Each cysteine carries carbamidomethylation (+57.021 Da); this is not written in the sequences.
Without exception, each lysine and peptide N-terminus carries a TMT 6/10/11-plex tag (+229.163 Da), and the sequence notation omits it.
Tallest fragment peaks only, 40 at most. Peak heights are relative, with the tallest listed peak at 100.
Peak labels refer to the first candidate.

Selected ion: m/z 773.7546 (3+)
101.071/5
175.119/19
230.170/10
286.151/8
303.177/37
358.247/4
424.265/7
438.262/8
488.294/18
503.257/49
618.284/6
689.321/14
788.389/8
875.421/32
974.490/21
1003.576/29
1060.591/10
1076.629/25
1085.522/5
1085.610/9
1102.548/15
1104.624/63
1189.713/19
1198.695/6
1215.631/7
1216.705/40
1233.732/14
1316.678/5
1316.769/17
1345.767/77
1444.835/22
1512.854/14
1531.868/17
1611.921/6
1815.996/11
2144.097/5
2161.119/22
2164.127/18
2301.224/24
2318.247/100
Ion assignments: 101.071 = immonium Q, 175.119 = y1, 230.170 = tag ion, 286.151 = y2-NH3, 303.177 = y2, 358.247 = b2++, 438.262 = b3++, 503.257 = y4, 618.284 = y5, 689.321 = y6, 788.389 = y7, 875.421 = y8, 974.490 = y9, 1003.576 = b4, 1076.629 = a5, 1085.522 = y10-NH3, 1102.548 = y10, 1104.624 = b5, 1215.631 = y11, 1316.678 = y12, 1345.767 = b7, 1444.835 = b8, 1531.868 = b9
Rank 1: KQCQTLQVSVADAEQR
Reliability: 0.99
Also possible: n/a
Modifications: only the fixed ones
Molecular formula: C91[13C]8H169N27[15N]2O32S
Mass error: +0.1 ppm
Bond coverage: 13 of 15
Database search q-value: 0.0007
Species: Homo sapiens
Precursor neutral mass: 2318.242 Da
Order not fixed by the main ion series: K1-Q2, A13-E14

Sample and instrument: This sample is of Homo sapiens origin. Experimental condition: material: esophageal biopsy; multiplexed: Barrett's esophagus, paired adjacent normal and non-Barrett's control biopsies. Enzyme used for proteolysis: trypsin. Data were collected on Q Exactive HF-X. Multiply charged fragments may be listed at their singly charged m/z, since the data were charge-deconvoluted.